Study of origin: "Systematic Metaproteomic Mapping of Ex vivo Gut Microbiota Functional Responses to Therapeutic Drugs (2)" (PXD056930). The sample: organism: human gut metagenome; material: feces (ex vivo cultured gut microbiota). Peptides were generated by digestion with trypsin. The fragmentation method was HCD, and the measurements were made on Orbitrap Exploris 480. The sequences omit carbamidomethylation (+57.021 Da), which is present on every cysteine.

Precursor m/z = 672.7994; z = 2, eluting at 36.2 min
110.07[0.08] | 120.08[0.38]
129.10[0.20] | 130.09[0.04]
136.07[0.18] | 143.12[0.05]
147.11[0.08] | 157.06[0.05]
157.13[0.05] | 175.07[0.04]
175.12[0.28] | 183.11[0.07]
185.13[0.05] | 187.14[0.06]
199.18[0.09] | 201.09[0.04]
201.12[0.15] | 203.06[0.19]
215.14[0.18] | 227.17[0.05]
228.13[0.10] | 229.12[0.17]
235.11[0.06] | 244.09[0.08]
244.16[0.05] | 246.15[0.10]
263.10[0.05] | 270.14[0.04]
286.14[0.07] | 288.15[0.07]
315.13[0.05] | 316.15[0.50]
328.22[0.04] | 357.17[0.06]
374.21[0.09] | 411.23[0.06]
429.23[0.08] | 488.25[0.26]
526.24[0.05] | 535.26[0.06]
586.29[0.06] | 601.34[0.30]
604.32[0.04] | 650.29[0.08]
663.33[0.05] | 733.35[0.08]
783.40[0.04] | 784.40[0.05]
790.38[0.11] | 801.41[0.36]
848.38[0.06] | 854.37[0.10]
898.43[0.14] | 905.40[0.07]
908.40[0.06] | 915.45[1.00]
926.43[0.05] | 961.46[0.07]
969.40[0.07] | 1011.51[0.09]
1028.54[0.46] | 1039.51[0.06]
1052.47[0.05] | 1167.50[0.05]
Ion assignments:
120.08 Imm-F
175.12 y1
201.12 a2
229.12 b2
246.15 y2
535.26 y5
586.29 y6-CH4SO
650.29 y6
733.35 y7-CH4SO
790.38 y8-CH4SO
854.37 y8
905.40 y9-CH4SO
969.40 y9
1052.47 y10-CH4SO
1167.50 y11-CH4SO
Candidate: IDFDGFDAAM[+15.9949]AR - 99%
Modifications: oxidation on M10
Formula: C58H85N15O20S
Calculated mass: 1343.5816 Da
Intensity explained: 23%
Bond coverage: 7 of 11
Neutral mass: 1343.584 Da
Stretches of unproven order: I1-D2, G5-F6, A8-M10